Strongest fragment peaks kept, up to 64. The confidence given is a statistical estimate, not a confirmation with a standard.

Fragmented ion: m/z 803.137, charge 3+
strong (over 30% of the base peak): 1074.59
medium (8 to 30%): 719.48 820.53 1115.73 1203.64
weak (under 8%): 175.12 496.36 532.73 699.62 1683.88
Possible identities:
* KLAPPLVTLLSAEPEVQYVALR | 60%
Precursor neutral mass: 2406.389 Da
Labelled peaks:
- y9, 1074.59
- y10, 1203.64
- b7, 719.48
- b8, 820.53
- y1, 175.12

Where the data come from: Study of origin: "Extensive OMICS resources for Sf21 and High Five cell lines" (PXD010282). The study's record names Spodoptera frugiperda and Trichoplusia ni. Sample conditions: strain: High Five; material: cells; extract: tryptic peptides, high pH reversed-phase prefractionated; method: MaxQuant Andromeda peak list, HCD FTMS. Digestion protease: trypsin. Fragment peaks have been charge-reduced to 1+ wherever their charge could be determined.